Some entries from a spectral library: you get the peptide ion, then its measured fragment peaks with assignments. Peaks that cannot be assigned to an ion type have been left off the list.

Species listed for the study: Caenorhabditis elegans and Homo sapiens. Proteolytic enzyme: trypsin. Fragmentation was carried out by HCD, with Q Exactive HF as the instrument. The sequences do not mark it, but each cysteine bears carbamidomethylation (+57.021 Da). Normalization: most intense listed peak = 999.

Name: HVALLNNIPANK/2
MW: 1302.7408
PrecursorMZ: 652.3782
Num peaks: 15
110.072 999 imm H
129.103 728 y1-H2O
130.087 488 y1-NH3
147.113 800 y1
209.140 737 a2
237.135 493 b2
244.130 106 y2-NH3
261.157 198 y2
283.140 124 internal PAN
290.161 125 b3-H2O
308.172 136 b3
421.255 92 b4
429.246 641 y4
762.434 146 b7
1067.620 144 y10
Certainty: 99%

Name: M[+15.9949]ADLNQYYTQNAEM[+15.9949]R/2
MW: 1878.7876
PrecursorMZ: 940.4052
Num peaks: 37
136.075 89 imm Y
155.081 89 b2-CH4SO
175.119 225 y1
191.085 273 a2
201.123 92 internal DL-CO
219.080 737 b2
229.117 86 internal DL
243.109 160 internal NQ
258.156 103 y2-CH4SO
270.107 198 b3-CH4SO
316.094 114 b3-H2O
322.152 186 y2
334.105 999 b3
343.162 83 internal DLN
419.194 121 a4
447.191 243 b4
451.197 148 y3
458.232 91 y4-CH4SO
497.237 73 b5-CH4SO
522.232 82 y4
561.232 195 b5
636.280 190 y5
672.260 92 b6-NH3
689.290 132 b6
700.339 176 y6-CH4SO
764.333 164 y6
801.383 404 y7-CH4SO
835.324 72 b7-NH3
865.385 372 y7
964.452 510 y8-CH4SO
1028.444 445 y8
1127.510 519 y9-CH4SO
1191.499 329 y9
1302.538 83 y10-NH3
1319.552 136 y10
1369.617 394 y11-CH4SO
1433.613 158 y11
Certainty: 99%

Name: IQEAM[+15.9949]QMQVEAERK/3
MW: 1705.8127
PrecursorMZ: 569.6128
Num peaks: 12
129.103 920 y1-H2O
130.086 415 y1-NH3
147.113 999 y1
225.123 296 b2-NH3
242.150 542 b2
303.212 293 y2
503.294 452 y4
632.339 788 y5
731.404 818 y6
842.445 251 y7-NH3
859.466 607 y7
990.510 424 y8
Certainty: 90%
Competing matches: IQEAMQM[+15.9949]QVEAERK, 5%

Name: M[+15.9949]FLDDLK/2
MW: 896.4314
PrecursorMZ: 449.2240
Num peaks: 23
84.081 384 imm K-NH3
86.097 999 imm L/I
88.040 108 imm D
101.108 53 imm K
120.081 518 imm F
129.102 672 y1-H2O
130.086 348 y1-NH3
147.113 792 y1
231.114 35 b2-CH4SO
233.164 187 internal FL-CO
242.186 73 y2-H2O
260.197 706 y2
261.159 91 internal FL
267.116 313 a2
295.111 119 b2
344.145 145 internal LDD
344.196 65 b3-CH4SO
375.224 127 y3
417.226 113 parent-CH4SO^2
490.250 179 y4
574.247 135 b5-CH4SO
603.332 158 y5
750.402 56 y6
Certainty: 99%

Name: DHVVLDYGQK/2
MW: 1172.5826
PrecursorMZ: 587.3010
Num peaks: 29
84.045 102 imm Q-NH3
84.081 286 imm K-NH3
86.097 246 imm L/I
101.071 120 imm Q
110.072 173 imm H
129.102 428 y1-H2O
130.087 138 y1-NH3
136.076 152 imm Y
147.113 201 y1
186.087 71 internal GQ
209.140 40 internal HV-CO
225.097 128 a2
235.083 103 b2-H2O
237.134 41 internal HV
253.093 999 b2
257.161 67 y2-H2O
258.145 84 y2-NH3
279.097 44 internal DY
332.193 125 y3
334.150 71 b3-H2O
352.162 345 b3
451.230 93 b4
495.257 182 y4
610.285 79 y5
679.339 69 b6
723.372 96 y6
822.436 168 y7
899.423 64 b8
921.504 108 y8
Certainty: 99%

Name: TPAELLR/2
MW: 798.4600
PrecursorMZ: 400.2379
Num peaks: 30
70.066 977 imm P
74.061 242 a1
84.045 108 imm E-H2O
86.097 181 imm L/I
102.055 18 imm E
141.102 333 internal PA-CO
158.093 58 y1-NH3
169.097 266 internal PA
171.113 445 a2
173.092 25 internal AE-CO
175.119 263 y1
181.097 38 b2-H2O
199.108 215 b2
201.087 69 internal AE
243.133 26 internal EL
252.135 37 b3-H2O
270.145 55 b3
271.176 80 y2-NH3
288.202 81 y2
298.140 85 internal PAE
301.187 25 y5^2
314.172 44 internal AEL
340.707 28 y6-H2O^2
349.713 868 y6^2
384.260 41 y3-NH3
411.223 29 internal PAEL
512.323 34 y4-H2O
530.329 551 y4
601.367 999 y5
698.419 218 y6
Certainty: 99%